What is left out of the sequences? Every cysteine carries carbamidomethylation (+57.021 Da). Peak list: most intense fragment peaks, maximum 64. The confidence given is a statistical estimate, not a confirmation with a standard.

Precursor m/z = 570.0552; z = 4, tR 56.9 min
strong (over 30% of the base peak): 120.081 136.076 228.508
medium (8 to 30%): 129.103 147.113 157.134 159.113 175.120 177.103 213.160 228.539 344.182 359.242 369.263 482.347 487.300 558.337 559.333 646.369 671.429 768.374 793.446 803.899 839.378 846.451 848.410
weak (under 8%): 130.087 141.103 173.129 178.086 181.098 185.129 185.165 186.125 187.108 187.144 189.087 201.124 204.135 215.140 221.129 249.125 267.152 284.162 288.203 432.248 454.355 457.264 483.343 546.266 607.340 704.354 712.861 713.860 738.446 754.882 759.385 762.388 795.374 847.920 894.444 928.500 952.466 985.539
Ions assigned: 175.120 is y1, 288.203 is y2, 359.242 is y3, 369.263 is b3, 454.355 is a4, 482.347 is b4, 487.300 is y4, 558.337 is y5, 671.429 is y6, 704.354 is b13++, 759.385 is b14-H2O++, 768.374 is b14++, 795.374 is b15-NH3++, 803.899 is b15++, 847.920 is y16++, 985.539 is y9
Candidate: RIVITGDGDIDHDQALAQAIR [almost certain, 99%]
PTMs: none
Elemental formula: C96H161N31O33
Calculated monoisotopic mass: 2276.1873 Da
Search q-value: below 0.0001
From protein: Band 4.1-like protein 2 (EPB41L2, O43491)
Position in protein: 957-977
Protein's organism: Homo sapiens
Neutral mass: 2276.192 Da

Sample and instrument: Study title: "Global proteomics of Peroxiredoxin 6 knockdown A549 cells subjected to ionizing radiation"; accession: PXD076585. Organism: Homo sapiens. Sample conditions: strain: A549; material: cells. Digestion enzyme: trypsin. Measured on Orbitrap Exploris 480 (HCD).